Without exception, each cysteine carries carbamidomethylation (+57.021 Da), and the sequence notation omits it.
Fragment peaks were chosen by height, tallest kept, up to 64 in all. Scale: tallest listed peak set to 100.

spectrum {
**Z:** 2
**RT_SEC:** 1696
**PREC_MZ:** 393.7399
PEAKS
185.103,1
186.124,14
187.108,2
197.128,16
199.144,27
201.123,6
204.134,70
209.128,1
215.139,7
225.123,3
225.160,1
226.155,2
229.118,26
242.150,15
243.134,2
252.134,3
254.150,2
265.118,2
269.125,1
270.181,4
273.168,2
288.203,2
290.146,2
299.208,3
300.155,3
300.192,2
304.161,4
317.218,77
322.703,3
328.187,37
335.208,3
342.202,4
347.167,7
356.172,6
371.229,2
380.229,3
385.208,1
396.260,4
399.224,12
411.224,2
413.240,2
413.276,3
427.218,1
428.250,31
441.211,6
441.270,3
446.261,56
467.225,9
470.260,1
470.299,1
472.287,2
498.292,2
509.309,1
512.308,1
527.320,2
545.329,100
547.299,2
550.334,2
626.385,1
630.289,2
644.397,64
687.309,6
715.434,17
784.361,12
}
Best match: AAVVEIGK (confident)
PTMs: none; Precursor error: +0.7 ppm; Cleavages seen: 6 of 7; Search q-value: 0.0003; Observed mass: 785.465 Da; Residues the ladder does not order: G7-K8
Peak assignments: 545.329: y5; 317.218: y3; 204.134: y2; 644.397: y6; 446.261: y4; 328.187: VVE internal; 428.250: y4-H2O; 199.144: VV internal; 229.118: VE internal; 715.434: y7; 242.150: b3; 186.124: y2-H2O; 399.224: AVVE internal; 215.139: EI-CO internal; 201.123: VE-CO internal; 342.202: VEI internal; 270.181: AVV internal; 441.270: VVEI internal; 322.703: y6++; 300.155: EIG internal; 225.123: EI-H2O internal; 187.108: y2-NH3; 243.134: EI internal; 273.168: y5++; 527.320: y5-H2O; 300.192: y3-NH3; 626.385: y6-H2O; 470.260: b5
Likely co-fragmented peptide: GIKPPGYYER/3 at m/z 393.88, with 299.208: b3; 304.161: y2; 396.260: b4; 467.225: y3; 550.334: b6; 630.289: y4; 687.309: y5; 784.361: y6

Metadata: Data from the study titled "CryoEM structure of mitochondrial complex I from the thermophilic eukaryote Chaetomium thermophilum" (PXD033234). The sample is from Thermochaetoides thermophila. The peptides come from proteins digested with trypsin. Which instrument and fragmentation? Orbitrap Fusion Lumos and HCD.